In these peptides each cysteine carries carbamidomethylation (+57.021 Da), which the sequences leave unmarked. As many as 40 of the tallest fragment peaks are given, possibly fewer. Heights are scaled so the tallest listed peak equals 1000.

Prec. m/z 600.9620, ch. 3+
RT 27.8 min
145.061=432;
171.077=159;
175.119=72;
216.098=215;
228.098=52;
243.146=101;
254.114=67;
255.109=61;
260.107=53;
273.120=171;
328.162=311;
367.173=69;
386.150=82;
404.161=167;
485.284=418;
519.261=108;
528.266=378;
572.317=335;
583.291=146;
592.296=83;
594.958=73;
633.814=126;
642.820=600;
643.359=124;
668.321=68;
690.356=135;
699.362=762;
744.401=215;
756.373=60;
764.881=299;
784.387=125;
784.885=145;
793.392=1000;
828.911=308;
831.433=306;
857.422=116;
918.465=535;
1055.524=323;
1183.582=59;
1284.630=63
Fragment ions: 175.119 (y1 +R), 485.284 (y4 +PVN), 243.146 (y4(2+)), 572.317 (y5 +S), 643.359 (y6 +A), 744.401 (y7 +T), 831.433 (y8 +S), 918.465 (y9 +S), 1055.524 (y10 +H), 528.266 (y10(2+)), 1183.582 (y11 +Q), 592.296 (y11(2+)), 1284.630 (y12 +T), 642.820 (y12(2+)), 699.362 (y13(2+) +I), 764.881 (y14(2+) +M), 793.392 (y15(2+) +G), 828.911 (y16(2+) +A), 857.422 (y17(2+) +G), 145.061 (b2 +SG), 216.098 (b3 +A), 273.120 (b4 +G), 404.161 (b5 +M), 519.261 (y10-18(2+)), 583.291 (y11-18(2+)), 633.814 (y12-18(2+)), 690.356 (y13-18(2+)), 756.373 (y14-17(2+)), 784.387 (y15-18(2+)), 784.885 (y15-17(2+)), 255.109 (b4-18), 386.150 (b5-18), 594.958 (p-18(3+)), 260.107 (int(AGM)), 367.173 (int(TQH))
Peptide: SGAGMITQHSSTASPVNR
Certainty: very high
Elemental formula: C72H121N25O27S
Precursor error: +3.2 ppm
Intensity explained: 93%
Bonds covered: 15 of 17
Precursor neutral mass: 1799.864 Da
Residues whose order the peaks leave open: P15-N17

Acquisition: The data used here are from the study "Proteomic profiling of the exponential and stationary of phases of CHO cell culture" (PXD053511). The sample is from Cricetulus griseus. Recorded for this sample: strain: CHO-K1GS (non-antibody producing); material: cell pellet; medium: CD FortiCHO with 4 mM L-glutamine; treatment: cycloheximide before harvest; dose: 100 µg/ml for 5 min; time: 96 h (exponential phase). Proteins were subjected to digestion with trypsin. The spectra come from Orbitrap Eclipse, and fragmentation was by HCD.